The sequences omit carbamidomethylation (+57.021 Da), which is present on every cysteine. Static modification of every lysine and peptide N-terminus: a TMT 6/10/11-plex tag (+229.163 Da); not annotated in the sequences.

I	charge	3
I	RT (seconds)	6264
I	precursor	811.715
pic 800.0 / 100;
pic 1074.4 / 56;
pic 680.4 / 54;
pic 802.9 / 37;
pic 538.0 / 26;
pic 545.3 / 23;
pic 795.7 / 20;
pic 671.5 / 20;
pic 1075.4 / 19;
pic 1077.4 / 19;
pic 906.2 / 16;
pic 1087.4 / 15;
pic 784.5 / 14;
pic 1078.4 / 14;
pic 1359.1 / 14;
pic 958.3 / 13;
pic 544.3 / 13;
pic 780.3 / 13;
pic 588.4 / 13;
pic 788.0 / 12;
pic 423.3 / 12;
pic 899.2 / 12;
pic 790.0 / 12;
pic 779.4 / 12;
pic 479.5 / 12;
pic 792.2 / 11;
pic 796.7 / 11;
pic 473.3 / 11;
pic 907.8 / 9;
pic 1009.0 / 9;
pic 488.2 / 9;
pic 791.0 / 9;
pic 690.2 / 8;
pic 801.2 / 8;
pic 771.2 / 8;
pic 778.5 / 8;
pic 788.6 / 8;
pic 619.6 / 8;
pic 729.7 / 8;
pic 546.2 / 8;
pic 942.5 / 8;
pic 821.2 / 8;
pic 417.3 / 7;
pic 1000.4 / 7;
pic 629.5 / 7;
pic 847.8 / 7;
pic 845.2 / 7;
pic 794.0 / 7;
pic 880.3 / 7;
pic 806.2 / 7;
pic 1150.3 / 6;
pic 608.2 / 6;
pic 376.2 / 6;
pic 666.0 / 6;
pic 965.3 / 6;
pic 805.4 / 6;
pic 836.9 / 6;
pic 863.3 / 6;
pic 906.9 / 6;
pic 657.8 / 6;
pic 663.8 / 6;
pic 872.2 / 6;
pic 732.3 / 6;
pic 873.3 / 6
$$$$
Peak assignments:
417.3 → y3
488.2 → y4
690.2 → y6
1074.4 → y10
538.0 → y10^2+
588.4 → y11^2+
845.2 → b5
958.3 → b6
1087.4 → b7
680.4 → b10^2+
836.9 → b13^2+
872.2 → b14^2+
907.8 → b15^2+
1009.0 → b17^2+
671.5 → b10-H2O^2+
863.3 → b14-H2O^2+
1075.4 → y10 isotope
Assignment: ASM(ox)M(ox)YLENGTPDTAAMALER
Match probability: 0.90
Elemental formula: C98[13C]4H166N25[15N]O36S3; Calculated mass: 2432.1225 Da; Intensity explained: 33%; Backbone bonds with an ion: 10 of 19; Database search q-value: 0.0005; Order not fixed by the main ion series: A1-Y5, N8-G9, P11-T13, L18-R20

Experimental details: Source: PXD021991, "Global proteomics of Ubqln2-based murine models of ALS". Species in the dataset: Homo sapiens and Mus musculus. The proteins were cleaved with trypsin. How were the ions fragmented? By CID. Fragment tolerance: 0.5 m/z.